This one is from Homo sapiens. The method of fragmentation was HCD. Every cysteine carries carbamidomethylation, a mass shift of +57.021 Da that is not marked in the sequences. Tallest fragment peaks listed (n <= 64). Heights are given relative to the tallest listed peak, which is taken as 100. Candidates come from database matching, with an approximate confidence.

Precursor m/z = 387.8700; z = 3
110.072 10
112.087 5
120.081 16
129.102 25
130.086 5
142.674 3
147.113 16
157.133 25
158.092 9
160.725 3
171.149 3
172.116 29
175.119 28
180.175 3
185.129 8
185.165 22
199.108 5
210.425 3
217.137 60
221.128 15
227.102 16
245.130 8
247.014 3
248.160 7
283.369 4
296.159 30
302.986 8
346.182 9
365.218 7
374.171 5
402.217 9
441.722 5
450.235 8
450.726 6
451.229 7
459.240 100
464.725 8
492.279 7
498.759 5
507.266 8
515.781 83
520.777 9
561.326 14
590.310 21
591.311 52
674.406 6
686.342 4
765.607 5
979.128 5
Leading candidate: MLRSIEEQR
Match probability: 40%
Observed mass: 1160.588 Da
Interpreted peaks: immonium R-17 112.087, y1-17 158.092, y1 175.119, a2 217.137, b2 245.130, y7-18^2 450.235, y7-17^2 450.726, y7-17^2 M+1 451.229, y7^2 459.240, y8-17^2 507.266, y8^2 515.781